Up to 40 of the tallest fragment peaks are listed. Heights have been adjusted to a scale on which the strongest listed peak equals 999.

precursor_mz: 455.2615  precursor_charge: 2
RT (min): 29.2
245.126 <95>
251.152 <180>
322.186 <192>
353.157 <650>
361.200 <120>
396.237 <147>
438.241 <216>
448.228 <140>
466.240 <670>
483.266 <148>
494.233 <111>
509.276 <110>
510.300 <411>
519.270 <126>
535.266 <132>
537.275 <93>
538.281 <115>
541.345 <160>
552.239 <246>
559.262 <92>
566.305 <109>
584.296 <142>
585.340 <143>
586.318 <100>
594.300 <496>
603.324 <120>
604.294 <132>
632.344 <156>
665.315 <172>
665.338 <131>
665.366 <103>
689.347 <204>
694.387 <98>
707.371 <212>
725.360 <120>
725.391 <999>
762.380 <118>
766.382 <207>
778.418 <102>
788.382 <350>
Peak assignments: 353.16 int. SQH, 466.24 int. ISQH, 510.30 y4, 519.27 b5-H2O, 537.28 b5, 632.34 b6-H2O, 707.37 y6-H2O, 725.39 y6, 778.42 b7
Peptide matches: {"AISQHLQI": "95%"}
Elemental formula: C40H68N12O12
Theoretical neutral mass: 908.5080 Da
Precursor error: +0.5 ppm
Share of listed intensity explained: 41%
Bonds covered: 4 of 7
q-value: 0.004
Organism: Caulobacter vibrioides
Measured neutral mass: 908.508 Da
Specificity: one end was not made by the enzyme

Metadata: The sample originates from Caulobacter vibrioides NA1000. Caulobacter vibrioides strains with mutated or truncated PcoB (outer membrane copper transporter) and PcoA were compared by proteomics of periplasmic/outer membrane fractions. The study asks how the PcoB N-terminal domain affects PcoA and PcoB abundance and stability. Sample details: strain: NA1000; medium: PYE. Cleaved with trypsin. MS used: timsTOF Pro.